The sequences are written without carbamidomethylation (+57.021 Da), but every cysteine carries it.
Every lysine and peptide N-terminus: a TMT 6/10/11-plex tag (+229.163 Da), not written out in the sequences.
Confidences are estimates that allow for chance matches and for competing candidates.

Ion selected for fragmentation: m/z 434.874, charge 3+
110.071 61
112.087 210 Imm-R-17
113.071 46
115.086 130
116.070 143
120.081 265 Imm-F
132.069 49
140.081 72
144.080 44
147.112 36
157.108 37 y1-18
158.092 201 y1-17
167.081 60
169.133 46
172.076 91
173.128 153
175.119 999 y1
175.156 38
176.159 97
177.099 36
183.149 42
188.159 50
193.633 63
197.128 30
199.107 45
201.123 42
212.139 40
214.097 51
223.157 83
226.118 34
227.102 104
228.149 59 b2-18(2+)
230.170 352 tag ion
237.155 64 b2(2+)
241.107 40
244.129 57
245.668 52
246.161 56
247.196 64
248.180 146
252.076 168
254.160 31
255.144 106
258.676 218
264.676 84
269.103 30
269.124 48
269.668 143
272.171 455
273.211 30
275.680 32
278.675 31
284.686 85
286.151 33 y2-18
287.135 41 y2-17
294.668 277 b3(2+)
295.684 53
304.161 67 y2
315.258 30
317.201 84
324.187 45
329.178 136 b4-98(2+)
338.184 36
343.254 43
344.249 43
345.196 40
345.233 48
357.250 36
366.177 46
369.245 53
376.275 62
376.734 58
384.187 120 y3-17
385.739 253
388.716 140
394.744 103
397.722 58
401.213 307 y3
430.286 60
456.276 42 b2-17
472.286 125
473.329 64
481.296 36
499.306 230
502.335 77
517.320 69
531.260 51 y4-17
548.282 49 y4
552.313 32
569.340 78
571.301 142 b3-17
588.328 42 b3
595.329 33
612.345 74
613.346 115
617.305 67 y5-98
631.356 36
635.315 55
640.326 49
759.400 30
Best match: RSDS(+79.97)FPER (confidence 98%)
From protein: Negative elongation factor E (NELFE, P18615)
Taxon: Homo sapiens
Observed mass: 1301.600 Da

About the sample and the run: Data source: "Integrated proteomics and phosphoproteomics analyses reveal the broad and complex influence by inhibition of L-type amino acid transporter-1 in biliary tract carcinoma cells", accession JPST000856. The sample was prepared from Homo sapiens. The peptides result from digestion with trypsin. The measurements were made on Q Exactive.